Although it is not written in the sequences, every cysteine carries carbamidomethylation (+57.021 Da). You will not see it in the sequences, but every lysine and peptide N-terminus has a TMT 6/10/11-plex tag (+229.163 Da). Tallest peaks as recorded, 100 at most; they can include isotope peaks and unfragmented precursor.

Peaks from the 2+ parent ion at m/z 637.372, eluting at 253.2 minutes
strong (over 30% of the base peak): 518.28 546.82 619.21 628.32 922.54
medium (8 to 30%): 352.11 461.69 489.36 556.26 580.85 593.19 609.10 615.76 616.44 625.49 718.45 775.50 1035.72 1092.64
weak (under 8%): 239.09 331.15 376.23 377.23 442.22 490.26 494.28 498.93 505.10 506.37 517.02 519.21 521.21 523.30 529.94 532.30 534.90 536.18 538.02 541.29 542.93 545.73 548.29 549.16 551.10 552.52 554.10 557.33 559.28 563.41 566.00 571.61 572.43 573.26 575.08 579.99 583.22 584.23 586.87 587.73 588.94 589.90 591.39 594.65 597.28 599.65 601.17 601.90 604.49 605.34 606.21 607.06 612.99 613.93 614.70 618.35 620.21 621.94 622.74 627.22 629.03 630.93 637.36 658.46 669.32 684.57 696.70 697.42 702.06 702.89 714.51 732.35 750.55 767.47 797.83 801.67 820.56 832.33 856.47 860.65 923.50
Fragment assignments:
y2: 239.09
y3: 352.11
b2: 442.22
y5: 556.26
b3: 605.34
b3 M+1: 606.21
precursor-18(2+): 628.32
y6: 669.32
b4: 718.45
b5: 775.50
y7: 832.33
b6: 922.54
b6 M+1: 923.50
b7: 1035.72
b8: 1092.64
Suggested sequence: LVYIGFLGY
Estimated confidence: very strong
Could also be: nothing close
Molecular formula: C62[13C]4H97N10[15N]O14
Bonds covered: 7 of 8
Source protein: NADH dehydrogenase [ubiquinone] 1 subunit C2 (Ndufc2, A6I691)
Location: 31-39
Organism: Rattus norvegicus
Neutral mass: 1272.729 Da
Stretches of unproven order: L1-V2

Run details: In terms of species, the sample is from Rattus norvegicus. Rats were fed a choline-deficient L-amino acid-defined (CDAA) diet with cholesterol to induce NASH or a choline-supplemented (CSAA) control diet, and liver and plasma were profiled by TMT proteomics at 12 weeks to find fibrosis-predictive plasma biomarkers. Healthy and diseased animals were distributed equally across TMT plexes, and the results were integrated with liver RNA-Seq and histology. Sample details: strain: Han Wistar (RjHan:WI); time: 12 weeks on diet; diet: CDAA and CSAA animals mixed in one TMT plex. Protein digestion was performed with trypsin. Measured on Orbitrap Fusion Lumos (CID). The fragment scans are low resolution (about ±0.5 m/z).